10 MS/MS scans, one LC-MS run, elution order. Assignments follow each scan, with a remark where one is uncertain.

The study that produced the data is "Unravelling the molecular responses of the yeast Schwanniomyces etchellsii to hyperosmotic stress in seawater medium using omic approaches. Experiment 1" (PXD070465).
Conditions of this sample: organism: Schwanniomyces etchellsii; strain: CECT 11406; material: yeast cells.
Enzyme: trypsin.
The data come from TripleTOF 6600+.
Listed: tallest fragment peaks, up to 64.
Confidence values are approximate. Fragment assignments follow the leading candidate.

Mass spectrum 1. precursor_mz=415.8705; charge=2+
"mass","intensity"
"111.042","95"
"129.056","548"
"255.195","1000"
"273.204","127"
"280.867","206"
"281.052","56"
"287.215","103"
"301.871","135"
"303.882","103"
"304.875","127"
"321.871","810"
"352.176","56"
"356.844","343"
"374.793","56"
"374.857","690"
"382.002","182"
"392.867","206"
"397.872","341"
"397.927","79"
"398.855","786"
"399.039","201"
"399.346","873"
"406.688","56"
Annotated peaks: -
Match: unidentified
Neutral mass: 829.726 Da

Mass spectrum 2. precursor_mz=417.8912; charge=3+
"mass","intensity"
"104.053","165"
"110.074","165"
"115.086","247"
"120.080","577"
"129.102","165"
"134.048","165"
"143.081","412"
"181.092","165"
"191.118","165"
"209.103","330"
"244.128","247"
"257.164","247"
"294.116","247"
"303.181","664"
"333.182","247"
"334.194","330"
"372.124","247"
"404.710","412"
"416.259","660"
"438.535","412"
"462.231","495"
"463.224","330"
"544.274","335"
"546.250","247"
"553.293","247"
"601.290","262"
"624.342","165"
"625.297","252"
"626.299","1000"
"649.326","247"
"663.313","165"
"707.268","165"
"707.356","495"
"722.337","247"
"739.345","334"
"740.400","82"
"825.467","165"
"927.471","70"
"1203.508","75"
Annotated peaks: -
Match: none found
Neutral mass: 1250.652 Da

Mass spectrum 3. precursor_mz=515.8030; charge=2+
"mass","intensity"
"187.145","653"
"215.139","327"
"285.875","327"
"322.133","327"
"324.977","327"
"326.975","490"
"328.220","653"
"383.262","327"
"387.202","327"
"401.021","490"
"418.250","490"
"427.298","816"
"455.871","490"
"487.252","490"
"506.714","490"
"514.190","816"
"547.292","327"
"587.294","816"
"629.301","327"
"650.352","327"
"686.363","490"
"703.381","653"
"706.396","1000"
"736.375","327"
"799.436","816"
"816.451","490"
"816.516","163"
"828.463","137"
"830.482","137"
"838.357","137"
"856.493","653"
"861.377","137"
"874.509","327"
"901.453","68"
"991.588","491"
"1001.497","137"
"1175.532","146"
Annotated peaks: 187.15 = a2, 215.14 = b2, 328.22 = b3, 418.25 = y3, 427.30 = b4, 587.29 = y5-17, 686.36 = y6-17, 703.38 = y6, 799.44 = y7-17, 856.49 = b8
Match: TLLVADSRR (confidence 75%)
Neutral mass: 1029.591 Da

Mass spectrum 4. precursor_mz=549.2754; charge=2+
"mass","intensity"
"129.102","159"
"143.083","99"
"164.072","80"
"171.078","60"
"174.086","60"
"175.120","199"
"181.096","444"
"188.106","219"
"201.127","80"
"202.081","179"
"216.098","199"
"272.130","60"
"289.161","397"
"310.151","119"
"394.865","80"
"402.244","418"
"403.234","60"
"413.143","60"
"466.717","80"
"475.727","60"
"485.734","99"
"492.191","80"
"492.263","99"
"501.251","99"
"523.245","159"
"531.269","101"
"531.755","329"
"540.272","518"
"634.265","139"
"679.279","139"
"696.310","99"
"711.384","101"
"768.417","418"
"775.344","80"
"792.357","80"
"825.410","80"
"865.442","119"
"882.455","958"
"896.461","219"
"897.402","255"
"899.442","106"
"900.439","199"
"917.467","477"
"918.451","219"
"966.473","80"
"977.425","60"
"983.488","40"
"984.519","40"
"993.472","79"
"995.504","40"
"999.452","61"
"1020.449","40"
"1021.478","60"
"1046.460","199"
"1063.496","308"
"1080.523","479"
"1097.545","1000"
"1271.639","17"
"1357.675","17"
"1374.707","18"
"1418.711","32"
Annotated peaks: -
Match: no confident match
Neutral mass: 1096.536 Da

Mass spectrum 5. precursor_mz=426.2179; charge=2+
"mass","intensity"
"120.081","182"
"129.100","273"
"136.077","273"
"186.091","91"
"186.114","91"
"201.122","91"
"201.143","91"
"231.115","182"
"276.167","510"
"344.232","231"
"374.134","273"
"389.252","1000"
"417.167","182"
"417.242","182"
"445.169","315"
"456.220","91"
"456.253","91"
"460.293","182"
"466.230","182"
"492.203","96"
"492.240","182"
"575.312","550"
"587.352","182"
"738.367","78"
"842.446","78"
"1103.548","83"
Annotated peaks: 120.08 = F immonium, 276.17 = y2, 374.13 = b3-18, 389.25 = y3, 445.17 = b4-18, 460.29 = y4, 575.31 = y5
Match: EFDAITR (confidence 90%)
PTMs: none
Formula: C37H58N10O13
Neutral mass: 850.421 Da

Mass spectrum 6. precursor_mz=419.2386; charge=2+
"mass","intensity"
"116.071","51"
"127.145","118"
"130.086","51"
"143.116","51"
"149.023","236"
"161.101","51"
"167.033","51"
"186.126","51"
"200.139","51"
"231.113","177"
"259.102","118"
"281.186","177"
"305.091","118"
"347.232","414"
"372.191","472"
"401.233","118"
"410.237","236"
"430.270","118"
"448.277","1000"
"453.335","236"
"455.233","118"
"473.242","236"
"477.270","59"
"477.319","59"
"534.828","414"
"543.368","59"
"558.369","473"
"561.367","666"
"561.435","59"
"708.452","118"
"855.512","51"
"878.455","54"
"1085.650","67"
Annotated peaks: 130.09 = y1-17, 281.19 = y5^2+, 347.23 = y3, 372.19 = b3-18, 410.24 = prec-18^2+, 430.27 = y4-18, 448.28 = y4, 473.24 = b4-18, 561.37 = y5
Match: EFLTSLK (confidence 70%)
Neutral mass: 836.463 Da

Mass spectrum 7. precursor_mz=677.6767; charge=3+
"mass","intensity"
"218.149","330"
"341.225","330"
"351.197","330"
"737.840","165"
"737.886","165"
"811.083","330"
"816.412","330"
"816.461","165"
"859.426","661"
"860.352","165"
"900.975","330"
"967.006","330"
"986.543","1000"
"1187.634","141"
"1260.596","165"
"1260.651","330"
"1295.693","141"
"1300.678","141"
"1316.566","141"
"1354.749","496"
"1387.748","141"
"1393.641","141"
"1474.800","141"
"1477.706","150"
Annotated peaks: -
Match: none found
Neutral mass: 2030.008 Da

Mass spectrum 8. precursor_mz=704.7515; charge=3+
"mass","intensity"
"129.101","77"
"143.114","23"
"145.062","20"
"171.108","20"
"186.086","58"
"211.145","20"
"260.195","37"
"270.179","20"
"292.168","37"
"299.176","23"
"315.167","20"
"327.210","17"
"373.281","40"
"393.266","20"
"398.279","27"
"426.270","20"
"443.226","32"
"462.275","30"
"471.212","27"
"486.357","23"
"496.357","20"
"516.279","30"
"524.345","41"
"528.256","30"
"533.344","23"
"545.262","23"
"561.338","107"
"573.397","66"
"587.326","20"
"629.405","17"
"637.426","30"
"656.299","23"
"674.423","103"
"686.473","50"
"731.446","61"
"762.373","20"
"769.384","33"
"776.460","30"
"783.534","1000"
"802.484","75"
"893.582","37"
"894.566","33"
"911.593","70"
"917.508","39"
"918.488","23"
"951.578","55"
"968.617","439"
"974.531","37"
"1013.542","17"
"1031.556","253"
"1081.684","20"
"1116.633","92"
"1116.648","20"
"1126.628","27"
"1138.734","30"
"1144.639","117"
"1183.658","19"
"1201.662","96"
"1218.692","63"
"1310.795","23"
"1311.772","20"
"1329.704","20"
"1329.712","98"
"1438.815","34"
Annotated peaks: -
Match: no reliable match
Neutral mass: 2111.233 Da

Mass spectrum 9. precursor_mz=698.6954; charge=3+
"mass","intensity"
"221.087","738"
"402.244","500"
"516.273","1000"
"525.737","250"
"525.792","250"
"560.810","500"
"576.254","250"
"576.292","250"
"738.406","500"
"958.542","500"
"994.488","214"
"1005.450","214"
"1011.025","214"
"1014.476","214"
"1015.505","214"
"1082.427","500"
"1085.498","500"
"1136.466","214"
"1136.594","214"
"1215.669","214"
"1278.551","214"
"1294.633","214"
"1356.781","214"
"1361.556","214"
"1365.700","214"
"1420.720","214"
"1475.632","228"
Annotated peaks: 402.24 = y3, 516.27 = b5, 958.54 = y8, 1005.45 = b10-18, 1215.67 = y11
Match: TETALDFTSGLSEILNQVR (confidence 60%)
Neutral mass: 2093.064 Da

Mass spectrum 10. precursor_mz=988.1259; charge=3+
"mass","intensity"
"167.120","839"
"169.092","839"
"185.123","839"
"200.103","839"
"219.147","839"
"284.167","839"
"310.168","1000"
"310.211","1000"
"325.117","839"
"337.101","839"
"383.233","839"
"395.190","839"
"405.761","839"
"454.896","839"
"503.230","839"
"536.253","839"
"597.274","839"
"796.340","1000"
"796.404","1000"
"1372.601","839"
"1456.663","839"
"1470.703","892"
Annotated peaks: -
Match: unknown
Neutral mass: 2961.356 Da